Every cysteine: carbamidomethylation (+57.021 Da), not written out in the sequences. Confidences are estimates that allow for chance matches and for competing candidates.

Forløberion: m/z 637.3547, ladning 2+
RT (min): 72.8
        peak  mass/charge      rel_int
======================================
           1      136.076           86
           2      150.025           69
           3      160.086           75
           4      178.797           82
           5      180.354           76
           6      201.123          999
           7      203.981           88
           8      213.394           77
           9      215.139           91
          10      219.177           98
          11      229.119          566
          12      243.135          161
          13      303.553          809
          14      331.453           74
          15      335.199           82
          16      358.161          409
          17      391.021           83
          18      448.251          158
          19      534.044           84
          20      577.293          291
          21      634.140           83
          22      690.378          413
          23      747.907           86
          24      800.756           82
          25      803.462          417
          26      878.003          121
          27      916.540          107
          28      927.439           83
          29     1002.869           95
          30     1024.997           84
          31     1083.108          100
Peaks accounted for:
448.251 y4
577.293 y5
690.378 y6
803.462 y7
916.540 y8
229.119 b2
358.161 b3
201.123 a2
215.139 LE-CO internal
243.135 LE internal
Call: DLELLIQ[+0.9840]TATR 99%
Modifications: deamidation on Q7 | Elemental formula: C55H96N14O20 | Theoretical neutral mass: 1272.6925 Da | Mass error: +1.8 ppm | Bonds covered: 6 of 10 | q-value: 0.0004 | Protein match: Nucleobindin-1 (NUCB1, A0A3Q2KN19) | Protein positions: 170-180 | Organism: Equus caballus | Neutral mass: 1272.695 Da | Stretches of unproven order: D1-L2, T8-R11

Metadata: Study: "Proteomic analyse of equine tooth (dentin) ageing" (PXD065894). In terms of species, the sample is from Equus caballus. Sample conditions: material: dentin. Proteins were cut into peptides with trypsin. Analysis was carried out on Q Exactive HF.